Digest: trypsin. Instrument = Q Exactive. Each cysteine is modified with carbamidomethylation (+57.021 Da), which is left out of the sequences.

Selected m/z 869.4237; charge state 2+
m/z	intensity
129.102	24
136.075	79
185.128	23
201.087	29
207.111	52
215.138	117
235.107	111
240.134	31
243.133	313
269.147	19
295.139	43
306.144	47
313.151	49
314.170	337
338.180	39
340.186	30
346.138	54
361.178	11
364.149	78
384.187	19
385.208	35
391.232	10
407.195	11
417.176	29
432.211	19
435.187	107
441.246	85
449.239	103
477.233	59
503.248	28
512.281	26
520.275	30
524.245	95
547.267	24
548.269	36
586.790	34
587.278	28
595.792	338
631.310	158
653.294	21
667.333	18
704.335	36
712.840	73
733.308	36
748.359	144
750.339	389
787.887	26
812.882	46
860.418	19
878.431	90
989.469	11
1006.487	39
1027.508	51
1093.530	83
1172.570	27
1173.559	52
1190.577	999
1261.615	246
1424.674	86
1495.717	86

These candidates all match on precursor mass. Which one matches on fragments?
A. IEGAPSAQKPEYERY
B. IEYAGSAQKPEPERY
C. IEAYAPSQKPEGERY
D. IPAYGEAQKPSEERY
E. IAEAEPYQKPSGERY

C; IEAYAPSQKPEGERY.

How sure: very strong, 99%
Ion assignments: 338.18 y2, 524.25 y4, 750.34 y6, 878.43 y7, 1006.49 y8, 1093.53 y9, 547.27 y9++, 1190.58 y10, 595.79 y10++, 1261.62 y11, 631.31 y11++, 1424.67 y12, 712.84 y12++, 1495.72 y13, 748.36 y13++, 812.88 y14++, 243.13 b2, 314.17 b3, 477.23 b4, 548.27 b5, 860.42 b8, 733.31 y6-NH3, 989.47 y8-NH3, 1172.57 y10-H2O, 1173.56 y10-NH3, 586.79 y10-H2O++, 587.28 y10-NH3++, 704.34 y12-NH3++, 215.14 a2, 449.24 a4, 520.28 a5, 201.09 internal EA, 207.11 internal AY-CO, 235.11 internal AY, 295.14 internal PSQ-H2O, 306.14 internal AYA, 313.15 internal PSQ, 346.14 internal EAY-H2O, 364.15 internal EAY, 384.19 internal APSQ, 435.19 internal EAYA, 441.25 internal PSQK, 136.08 imm Y